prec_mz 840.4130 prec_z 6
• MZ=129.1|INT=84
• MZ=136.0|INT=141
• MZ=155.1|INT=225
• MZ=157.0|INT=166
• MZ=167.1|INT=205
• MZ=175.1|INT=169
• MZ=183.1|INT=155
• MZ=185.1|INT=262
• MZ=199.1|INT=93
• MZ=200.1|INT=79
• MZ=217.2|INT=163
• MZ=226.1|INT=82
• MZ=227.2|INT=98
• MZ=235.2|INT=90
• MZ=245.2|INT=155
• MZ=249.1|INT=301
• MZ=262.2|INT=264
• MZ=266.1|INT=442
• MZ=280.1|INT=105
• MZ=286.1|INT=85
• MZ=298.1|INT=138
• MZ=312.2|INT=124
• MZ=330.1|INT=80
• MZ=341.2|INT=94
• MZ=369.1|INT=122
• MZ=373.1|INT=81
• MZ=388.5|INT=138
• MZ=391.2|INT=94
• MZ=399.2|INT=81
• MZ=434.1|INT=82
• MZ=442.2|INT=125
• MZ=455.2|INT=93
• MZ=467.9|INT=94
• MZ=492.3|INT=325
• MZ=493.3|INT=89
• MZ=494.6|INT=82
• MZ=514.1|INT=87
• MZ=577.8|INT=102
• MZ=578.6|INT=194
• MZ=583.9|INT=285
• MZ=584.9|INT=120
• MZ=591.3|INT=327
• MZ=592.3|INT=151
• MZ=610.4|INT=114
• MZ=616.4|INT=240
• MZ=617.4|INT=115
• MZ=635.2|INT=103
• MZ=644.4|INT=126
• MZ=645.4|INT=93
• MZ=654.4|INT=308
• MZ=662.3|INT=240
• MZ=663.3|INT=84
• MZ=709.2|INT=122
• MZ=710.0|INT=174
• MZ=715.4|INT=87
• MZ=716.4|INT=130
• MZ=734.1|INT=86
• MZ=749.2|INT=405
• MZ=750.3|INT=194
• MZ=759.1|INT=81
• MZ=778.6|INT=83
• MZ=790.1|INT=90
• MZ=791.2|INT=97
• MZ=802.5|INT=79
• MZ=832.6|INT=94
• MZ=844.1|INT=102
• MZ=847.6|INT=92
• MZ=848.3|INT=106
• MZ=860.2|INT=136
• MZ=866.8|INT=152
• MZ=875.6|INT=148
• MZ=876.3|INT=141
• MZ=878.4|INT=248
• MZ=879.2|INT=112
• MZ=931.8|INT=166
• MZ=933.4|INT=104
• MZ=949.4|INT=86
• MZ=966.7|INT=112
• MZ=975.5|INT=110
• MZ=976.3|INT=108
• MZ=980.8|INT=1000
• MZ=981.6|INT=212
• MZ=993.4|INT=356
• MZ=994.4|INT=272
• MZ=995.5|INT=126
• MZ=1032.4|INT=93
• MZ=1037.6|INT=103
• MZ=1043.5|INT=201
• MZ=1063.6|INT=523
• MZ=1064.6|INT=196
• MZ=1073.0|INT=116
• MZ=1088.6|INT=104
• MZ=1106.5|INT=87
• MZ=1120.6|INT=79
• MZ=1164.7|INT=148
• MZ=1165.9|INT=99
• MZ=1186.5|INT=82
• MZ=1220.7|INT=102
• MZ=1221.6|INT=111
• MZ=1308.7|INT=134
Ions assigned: none made
Best hit: unassigned
Observed mass: 5036.434 Da

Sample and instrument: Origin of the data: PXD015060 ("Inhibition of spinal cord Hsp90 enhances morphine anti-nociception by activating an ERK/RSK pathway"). The sample is from Mus musculus. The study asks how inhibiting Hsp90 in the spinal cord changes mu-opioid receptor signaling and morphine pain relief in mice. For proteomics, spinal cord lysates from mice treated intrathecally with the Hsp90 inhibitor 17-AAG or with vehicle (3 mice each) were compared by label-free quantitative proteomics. Recorded for this sample: material: spinal cord lysate; extract: SDS-PAGE gel slice, in-gel trypsin digest. Instrument | Orbitrap Fusion Lumos. Fragment masses are of low resolution, good to about 0.5 m/z.